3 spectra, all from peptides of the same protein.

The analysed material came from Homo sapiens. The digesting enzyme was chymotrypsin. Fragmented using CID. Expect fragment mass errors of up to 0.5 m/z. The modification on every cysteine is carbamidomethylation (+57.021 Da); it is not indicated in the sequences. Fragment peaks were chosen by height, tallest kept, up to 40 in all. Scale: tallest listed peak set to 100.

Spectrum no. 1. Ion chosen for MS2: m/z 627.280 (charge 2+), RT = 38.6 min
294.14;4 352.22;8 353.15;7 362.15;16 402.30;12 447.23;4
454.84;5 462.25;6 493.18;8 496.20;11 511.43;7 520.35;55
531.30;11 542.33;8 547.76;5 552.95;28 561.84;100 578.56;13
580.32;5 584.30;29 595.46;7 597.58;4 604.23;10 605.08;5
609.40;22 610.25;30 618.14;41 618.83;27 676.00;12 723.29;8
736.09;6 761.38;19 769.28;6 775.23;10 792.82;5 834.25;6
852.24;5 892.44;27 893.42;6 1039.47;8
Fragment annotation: 402.30 is y3+; 531.30 is y4+; 761.38 is y6+; 892.44 is y7+; 1039.47 is y8+; 520.35 is y8++; 362.15 is b3+; 493.18 is b4+; 723.29 is b6+; 852.24 is b7+; 561.84 is b9++; 604.23 is b5-H2O+; 834.25 is b7-H2O+; 618.14 is parent-H2O++; 893.42 is y7+ isotope
Top candidate: DVM(+15.99)METENRL - near certain

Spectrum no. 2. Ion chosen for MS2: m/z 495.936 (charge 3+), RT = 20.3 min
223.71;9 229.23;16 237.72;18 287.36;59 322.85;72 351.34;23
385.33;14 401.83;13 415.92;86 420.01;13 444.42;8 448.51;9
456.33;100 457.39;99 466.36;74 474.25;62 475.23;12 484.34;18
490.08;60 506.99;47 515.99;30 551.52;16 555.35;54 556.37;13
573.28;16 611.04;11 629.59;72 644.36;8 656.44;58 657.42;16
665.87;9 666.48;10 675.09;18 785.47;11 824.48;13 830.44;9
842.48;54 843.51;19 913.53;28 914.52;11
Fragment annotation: 229.23 is y2+; 385.33 is y3+; 456.33 is y4+; 555.35 is y5+; 656.44 is y6+; 785.47 is y7+; 842.48 is y8+; 913.53 is y9+; 506.99 is y10++; 611.04 is y12++; 675.09 is y13++; 474.25 is b4+; 237.72 is b4++; 573.28 is b5+; 287.36 is b5++; 644.36 is b6+; 322.85 is b6++; 351.34 is b7++; 830.44 is b8+; 415.92 is b8++; 466.36 is b9++; 515.99 is b10++; 551.52 is b11++; 629.59 is b12++; 420.01 is b12+++; 824.48 is y8-H2O+; 665.87 is y13-H2O++; 490.08 is parent-H2O+++; 475.23 is b4+ isotope; 556.37 is y5+ isotope; 657.42 is y6+ isotope; 843.51 is y8+ isotope; 914.52 is y9+ isotope
Top candidate: HQAHVAGETVARPL - near certain

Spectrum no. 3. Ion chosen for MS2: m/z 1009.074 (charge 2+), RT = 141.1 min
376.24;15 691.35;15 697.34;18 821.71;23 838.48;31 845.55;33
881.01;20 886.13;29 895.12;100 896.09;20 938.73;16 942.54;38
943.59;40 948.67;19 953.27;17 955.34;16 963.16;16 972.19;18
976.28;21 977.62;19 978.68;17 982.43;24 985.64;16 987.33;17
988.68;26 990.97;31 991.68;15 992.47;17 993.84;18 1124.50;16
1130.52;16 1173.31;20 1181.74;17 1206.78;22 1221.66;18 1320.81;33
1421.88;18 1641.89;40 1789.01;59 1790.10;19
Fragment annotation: 376.24 is y3+; 697.34 is y6+; 1124.50 is y10+; 1181.74 is y11+; 691.35 is y13++; 845.55 is y16++; 1221.66 is b12+; 1320.81 is b13+; 1421.88 is b14+; 1641.89 is b16+; 821.71 is b16++; 1789.01 is b17+; 895.12 is b17++; 943.59 is b18++ or y18-H2O++; 1790.10 is b17+ isotope
Top candidate: LITPVLQAGKAEVTGYFPL - near certain

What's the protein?
Lysosomal alpha-glucosidase (GAA, P10253).

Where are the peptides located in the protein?
DVMMETENRL (170-179), HQAHVAGETVARPL (714-727), LITPVLQAGKAEVTGYFPL (751-769).

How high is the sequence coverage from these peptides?
They account for 43 of the protein's 952 residues (5%).